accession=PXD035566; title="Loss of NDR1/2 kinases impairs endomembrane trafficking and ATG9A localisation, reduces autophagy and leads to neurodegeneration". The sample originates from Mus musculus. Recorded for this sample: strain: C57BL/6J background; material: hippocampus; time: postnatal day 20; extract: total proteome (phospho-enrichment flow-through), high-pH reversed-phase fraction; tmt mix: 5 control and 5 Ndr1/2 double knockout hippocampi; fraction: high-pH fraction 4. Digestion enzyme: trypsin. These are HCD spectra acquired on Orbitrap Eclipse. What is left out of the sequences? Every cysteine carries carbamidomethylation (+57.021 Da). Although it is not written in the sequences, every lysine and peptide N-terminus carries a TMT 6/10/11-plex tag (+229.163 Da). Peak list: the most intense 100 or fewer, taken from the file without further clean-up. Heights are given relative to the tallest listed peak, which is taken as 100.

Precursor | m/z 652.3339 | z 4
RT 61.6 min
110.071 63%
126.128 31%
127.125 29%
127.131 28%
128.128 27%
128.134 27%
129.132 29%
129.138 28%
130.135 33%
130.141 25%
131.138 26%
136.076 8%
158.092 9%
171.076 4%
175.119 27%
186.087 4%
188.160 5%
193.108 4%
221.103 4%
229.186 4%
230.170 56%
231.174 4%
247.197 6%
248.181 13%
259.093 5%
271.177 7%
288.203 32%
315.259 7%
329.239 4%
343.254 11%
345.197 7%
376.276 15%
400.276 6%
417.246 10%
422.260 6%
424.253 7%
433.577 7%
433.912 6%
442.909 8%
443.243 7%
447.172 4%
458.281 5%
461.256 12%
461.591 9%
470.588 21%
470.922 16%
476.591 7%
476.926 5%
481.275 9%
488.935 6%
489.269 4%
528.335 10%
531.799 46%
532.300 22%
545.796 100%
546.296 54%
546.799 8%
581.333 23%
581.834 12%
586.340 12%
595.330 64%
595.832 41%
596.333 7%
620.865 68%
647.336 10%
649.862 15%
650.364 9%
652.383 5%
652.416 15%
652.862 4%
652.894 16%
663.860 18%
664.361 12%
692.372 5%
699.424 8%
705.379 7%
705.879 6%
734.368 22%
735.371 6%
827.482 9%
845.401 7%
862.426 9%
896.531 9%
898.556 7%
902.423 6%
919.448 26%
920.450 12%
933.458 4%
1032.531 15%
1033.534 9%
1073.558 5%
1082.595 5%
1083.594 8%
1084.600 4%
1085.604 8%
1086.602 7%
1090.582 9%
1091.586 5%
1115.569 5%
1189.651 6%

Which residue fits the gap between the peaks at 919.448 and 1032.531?
Taking the difference yields 113.083, in agreement with leucine or isoleucine (L/I), residue mass 113.084.

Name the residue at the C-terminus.
Arginine (R).

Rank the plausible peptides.
LGQYRNEVHTM[Oxidation]LGQSTEEIR, probability 99%

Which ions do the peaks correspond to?
ion	m/z
immonium H	110.071
reporter	126.128
reporter	127.125
reporter	127.131
reporter	128.128
reporter	128.134
reporter	129.132
reporter	129.138
reporter	130.135
reporter	130.141
reporter	131.138
immonium Y	136.076
y1-NH3	158.092
y1	175.119
internal GQ	186.087
intact tag	230.170
intact tag isotope	231.174
internal EE	259.093
y2-NH3	271.177
y2	288.203
a1	315.259
b1	343.254
b2	400.276
y3	417.246
b5++	424.253
b9+++	442.909
b9+++ isotope	443.243
internal STEE	447.172
b10+++	476.591
b10+++ isotope	476.926
b6++	481.275
b3	528.335
b7++	545.796
b7++ isotope	546.296
b7++ 2nd isotope	546.799
b8++	595.330
b8++ isotope	595.832
b8++ 2nd isotope	596.333
y5	647.336
b9++	663.860
b9++ isotope	664.361
b10-H2O++	705.379
b10-H2O++ isotope	705.879
y6	734.368
y6 isotope	735.371
y7-NH3	845.401
y7	862.426
y8-NH3	902.423
y8	919.448
y8 isotope	920.450
y9	1032.531
y9 isotope	1033.534
b7-NH3	1073.558
b7	1090.582
b7 isotope	1091.586
y10-CH4SO	1115.569
b8	1189.651

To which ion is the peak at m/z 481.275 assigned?
The peak at m/z 481.275 belongs to b6++, i.e. the first 6 residues (LGQYRN), charge 2+.